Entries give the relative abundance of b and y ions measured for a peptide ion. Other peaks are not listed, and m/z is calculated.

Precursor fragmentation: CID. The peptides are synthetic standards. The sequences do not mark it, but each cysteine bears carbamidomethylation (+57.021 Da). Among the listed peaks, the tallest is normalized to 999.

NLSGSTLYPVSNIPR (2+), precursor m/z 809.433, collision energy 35
228.1343 5 b2
272.1717 63 y2
315.1663 9 b3
372.1878 6 b4
385.2558 27 y3
459.2198 16 b5
473.2613 11 y8++
499.2987 21 y4
560.2675 25 b6
580.3271 6 y10++
586.3307 104 y5
652.3539 14 y12++
673.3515 145 b7
685.3992 27 y6
695.8699 147 y13++
752.4119 32 y14++
782.4519 999 y7
836.4149 199 b8
933.4677 9 b9
945.5153 649 y8
1032.5360 40 b10
1058.5994 142 y9
1119.5681 22 b11
1159.6470 85 y10
1233.6110 18 b12
1246.6790 26 y11
1303.7004 62 y12
1346.6951 104 b13
1390.7325 49 y13
1443.7478 9 b14

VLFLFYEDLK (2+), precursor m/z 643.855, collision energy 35
213.1598 175 b2
260.1969 50 y2
360.2282 325 b3
375.2238 70 y3
473.3122 203 b4
504.2664 123 y4
537.7789 282 y8++
594.3210 26 y9++
620.3807 247 b5
667.3297 452 y5
783.4440 75 b6
814.3981 933 y6
912.4866 61 b7
927.4822 434 y7
1027.5135 64 b8
1074.5507 999 y8
1140.5975 50 b9
1187.6346 32 y9

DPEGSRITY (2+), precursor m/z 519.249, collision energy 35
182.0812 366 y1
213.0870 209 b2
283.1288 429 y2
321.6457 17 b6++
342.1296 407 b3
378.1878 74 b7++
396.2129 59 y3
399.1510 83 b4
413.2087 86 y7++
428.7116 828 b8++
461.7351 455 y8++
486.1831 84 b5
552.3140 126 y4
639.3461 217 y5
642.2842 137 b6
696.3675 999 y6
755.3682 605 b7
825.4101 289 y7
856.4159 684 b8
922.4629 3 y8

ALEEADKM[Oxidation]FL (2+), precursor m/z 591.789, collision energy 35
185.1284 73 b2
279.1703 451 y2
314.1711 67 b3
335.1674 1 y5++
370.6860 31 y6++
379.1900 7 b7++
426.2057 77 y3
435.2073 7 y7++
443.2137 145 b4
452.7077 212 b8++
499.7286 211 y8++
514.2507 133 b5
526.2419 441 b9++
554.3007 151 y4
556.2706 53 y9++
629.2777 103 b6
669.3276 361 y5
740.3647 315 y6
757.3727 164 b7
869.4073 263 y7
904.4081 999 b8
998.4500 223 y8
1051.4764 258 b9
1111.5339 1 y9

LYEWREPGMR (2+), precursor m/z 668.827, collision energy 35
277.1547 43 b2
295.1418 4 y5++
306.1594 9 y2
363.1809 13 y3
373.1923 14 y6++
406.1973 37 b3
439.2138 8 b6++
460.2337 999 y4
466.2320 869 y7++
487.7402 12 b7++
516.2509 7 b8++
530.7533 35 y8++
581.7711 9 b9++
589.2762 119 y5
592.2766 21 b4
612.2849 41 y9++
745.3774 32 y6
748.3777 133 b5
877.4203 702 b6
931.4567 6 y7
974.4730 8 b7
1031.4945 31 b8
1060.4993 8 y8
1162.5350 167 b9
1223.5626 1 y9

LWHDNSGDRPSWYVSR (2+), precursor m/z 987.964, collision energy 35
300.1707 10 b2
361.2194 20 y3
437.2296 61 b3
463.1936 6 b8++
524.2827 60 y4
525.7776 100 y8++
552.2565 100 b4
583.2911 11 y9++
633.2865 15 b11++
655.3178 21 y11++
666.2994 38 b5
710.3621 45 y5
712.3393 999 y12++
726.3262 19 b12++
753.3315 64 b6
769.8528 88 y13++
797.3940 57 y6
807.8578 133 b13++
810.3529 27 b7
838.3822 90 y14++
857.3920 90 b14++
894.4468 716 y7
900.9081 90 b15++
925.3799 643 b8
931.4219 60 y15++
1050.5480 654 y8
1081.4810 164 b9
1165.5748 9 y9
1178.5337 25 b10
1222.5963 37 y10
1265.5658 15 b11
1309.6284 33 y11
1423.6713 120 y12
1451.6451 24 b12
1538.6982 20 y13
1614.7084 27 b13
1675.7572 4 y14
1713.7769 23 b14
1800.8088 49 b15

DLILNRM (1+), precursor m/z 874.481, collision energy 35
306.1594 6 y2
342.2024 32 b3
420.2024 10 y3
455.2864 17 b4
533.2864 20 y4
569.3293 10 b5
646.3705 32 y5
725.4304 146 b6
759.4545 999 y6

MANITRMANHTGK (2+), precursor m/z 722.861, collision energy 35
204.1343 14 y2
305.1819 233 y3
314.1641 26 y6++
317.1278 101 b3
344.1840 12 b6++
430.2119 84 b4
442.2408 98 y4
445.2228 21 b8++
502.2442 55 b9++
508.2587 49 y9++
531.2595 48 b5
556.2838 403 y5
564.8008 47 y10++
570.7737 466 b10++
621.2975 946 b11++
621.8222 946 y11++
627.3209 193 y6
649.8082 999 b12++
657.3408 248 y12++
687.3607 532 b6
758.3614 95 y7
818.4011 152 b7
889.4382 477 b8
914.4625 106 y8
1003.4812 705 b9
1015.5102 253 y9
1128.5942 59 y10
1140.5400 723 b10
1241.5878 113 b11
1242.6372 61 y11
1298.6093 34 b12
1313.6743 13 y12

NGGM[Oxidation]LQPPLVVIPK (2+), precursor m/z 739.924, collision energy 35
229.0931 6 b3
244.1656 52 y2
357.2496 49 y3
376.1285 42 b4
383.2653 1 y7++
431.7917 1 y8++
456.3181 22 y4
489.2126 54 b5
495.8210 2 y9++
552.3630 3 y10++
555.3865 27 y5
617.2712 377 b6
625.8807 7 y11++
654.3914 14 y12++
668.4705 2 y6
682.9022 12 y13++
714.3239 14 b7
765.5233 12 y7
811.3767 1 b8
862.5760 999 y8
924.4608 20 b9
990.6346 126 y9
1023.5292 23 b10
1103.7188 69 y10
1122.5975 76 b11
1235.6816 142 b12
1250.7542 1 y11
1307.7755 1 y12
1332.7344 2 b13

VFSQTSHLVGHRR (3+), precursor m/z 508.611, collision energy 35
166.1137 1 y2++
175.1190 9 y1
247.1441 114 b2
263.1539 4 y4++
312.6881 9 y5++
331.2201 2 y2
334.1761 17 b3
369.2301 11 y6++
394.1903 4 b7++
437.7596 18 y7++
450.7323 10 b8++
462.2347 4 b4
468.2790 7 y3
481.2756 89 y8++
500.2665 70 b9++
525.3004 3 y4
531.7994 90 y9++
563.2824 6 b5
595.8287 122 y10++
597.3067 13 b11++
624.3688 7 y5
639.3447 999 y11++
675.3573 30 b12++
712.8789 304 y12++
737.4529 1 y6
787.3734 2 b7
874.5118 1 y7
900.4574 4 b8
999.5258 1 b9
1056.5472 1 b10
1193.6062 1 b11

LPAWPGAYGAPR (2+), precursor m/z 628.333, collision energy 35
211.1441 18 b2
272.1717 21 y2
282.1812 36 b3
343.2088 7 y3
394.7061 68 y8++
400.2303 23 y4
468.2605 236 b4
487.7458 73 y9++
523.2643 4 y10++
563.2936 29 y5
565.3133 16 b5
571.7907 219 y11++
622.3348 4 b6
634.3307 6 y6
691.3522 45 y7
693.3719 11 b7
788.4050 999 y8
856.4352 14 b8
913.4567 5 b9
974.4843 72 y9
984.4938 13 b10
1045.5214 85 y10
1081.5465 2 b11
1142.5741 7 y11

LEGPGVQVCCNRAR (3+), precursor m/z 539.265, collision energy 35
175.1190 3 y1
201.6322 2 y3++
243.1339 142 b2
246.1561 1 y2
258.6537 1 y4++
300.1554 27 b3
338.6690 2 y5++
397.2082 3 b4
402.2572 2 y3
418.6843 13 y6++
454.2296 8 b5
468.2185 19 y7++
516.3001 8 y4
532.2479 49 y8++
553.2980 8 b6
658.8192 111 y11++
676.3307 4 y5
681.3566 5 b7
685.8188 6 b12++
687.3299 999 y12++
721.3374 4 b13++
751.8512 173 y13++
780.4250 3 b8
836.3614 1 y6
935.4298 1 y7
940.4557 1 b9
1373.6525 1 y12

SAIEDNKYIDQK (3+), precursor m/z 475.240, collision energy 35
138.0893 1 y2++
147.1128 9 y1
159.0764 80 b2
252.1448 6 y4++
272.1605 39 b3
275.1714 106 y2
333.6765 11 y5++
379.6876 14 b7++
390.1983 33 y3
397.7240 9 y6++
401.2031 28 b4
454.7455 131 y7++
461.2193 46 b8++
503.2824 54 y4
512.2589 71 y8++
516.2300 36 b5
517.7613 21 b9++
575.2748 116 b10++
576.7802 262 y9++
630.2729 17 b6
633.3223 999 y10++
639.3041 27 b11++
666.3457 25 y5
668.8408 67 y11++
758.3679 13 b7
794.4407 2 y6
908.4836 1 y7
921.4312 20 b8
1023.5106 1 y8
1034.5153 1 b9
1149.5422 1 b10